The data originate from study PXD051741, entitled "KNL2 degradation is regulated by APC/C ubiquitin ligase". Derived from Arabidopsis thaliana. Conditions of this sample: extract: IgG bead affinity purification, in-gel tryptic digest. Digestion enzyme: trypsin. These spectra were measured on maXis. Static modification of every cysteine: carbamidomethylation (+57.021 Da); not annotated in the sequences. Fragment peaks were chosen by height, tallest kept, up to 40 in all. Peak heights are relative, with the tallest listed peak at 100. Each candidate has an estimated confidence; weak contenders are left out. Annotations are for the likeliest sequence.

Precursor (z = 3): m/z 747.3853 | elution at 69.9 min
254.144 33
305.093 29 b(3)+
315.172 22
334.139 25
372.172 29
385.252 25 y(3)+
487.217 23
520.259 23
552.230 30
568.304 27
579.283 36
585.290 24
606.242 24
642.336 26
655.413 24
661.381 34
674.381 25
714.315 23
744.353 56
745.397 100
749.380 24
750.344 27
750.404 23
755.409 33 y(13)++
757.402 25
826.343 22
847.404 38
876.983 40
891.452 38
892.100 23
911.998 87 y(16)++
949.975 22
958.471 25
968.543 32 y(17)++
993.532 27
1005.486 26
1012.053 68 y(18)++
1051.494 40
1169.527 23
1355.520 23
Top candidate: GCSIAELYELVQHAGNILPR
Probability correct: 0.90
Modified residues: only the fixed ones
Share of listed intensity explained: 21%
Backbone bonds with an ion: 5 of 19
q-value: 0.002
Precursor neutral mass: 2239.134 Da
Order not fixed by the main ion series: G1-C2, A5-L7, Y8-I17, L18-R20